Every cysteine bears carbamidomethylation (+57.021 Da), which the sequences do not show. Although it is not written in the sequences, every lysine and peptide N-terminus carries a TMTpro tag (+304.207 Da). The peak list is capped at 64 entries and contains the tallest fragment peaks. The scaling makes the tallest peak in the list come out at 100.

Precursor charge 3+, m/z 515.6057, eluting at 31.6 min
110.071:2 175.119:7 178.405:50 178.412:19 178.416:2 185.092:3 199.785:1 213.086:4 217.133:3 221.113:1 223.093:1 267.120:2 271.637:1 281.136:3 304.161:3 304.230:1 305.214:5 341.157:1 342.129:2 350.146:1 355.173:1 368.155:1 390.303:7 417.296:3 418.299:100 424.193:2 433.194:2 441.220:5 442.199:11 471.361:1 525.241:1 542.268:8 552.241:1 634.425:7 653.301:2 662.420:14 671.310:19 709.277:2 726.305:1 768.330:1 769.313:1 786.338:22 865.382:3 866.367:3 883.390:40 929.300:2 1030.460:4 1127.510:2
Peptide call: LPFPDETHER (prob. 99%)
Formula: C63[13C]7H106N16[15N]2O21
Calculated mass: 1543.7955 Da
Error: -0.2 ppm
Bonds covered: 9 of 9
Protein: GPI-anchor transamidase component GPAA1 (GPAA1, O43292)
Position in protein: 112-121
Protein's organism: Homo sapiens
Order not shown by the fragments: none
Fragment annotation:
- immonium H, 110.07
- y1, 175.12
- int. PD-CO, 185.09
- int. PD, 213.09
- y3 2+, 221.11
- y4 2+, 271.64
- y2, 304.16
- tag ion, 305.21
- int. PDE, 342.13
- int. ETH-H2O, 350.15
- int. ETH, 368.16
- a1, 390.30
- b1, 418.30
- y3-NH3, 424.19
- y7-H2O 2+, 433.19
- y3, 441.22
- y7 2+, 442.20
- y4-NH3, 525.24
- y4, 542.27
- a3, 634.43
- y5-H2O, 653.30
- b3, 662.42
- y5, 671.31
- int. PDETHE, 709.28
- y6-H2O, 768.33
- y6-NH3, 769.31
- y6, 786.34
- y7-H2O, 865.38
- y7-NH3, 866.37
- y7, 883.39
- y8, 1030.46
- y9, 1127.51

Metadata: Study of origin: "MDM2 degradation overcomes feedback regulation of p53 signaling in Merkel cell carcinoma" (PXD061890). Sampled organism(s): Homo sapiens. Protein cleavage by trypsin. Mass spectrometer: Orbitrap Fusion Lumos. Fragmentation method: HCD.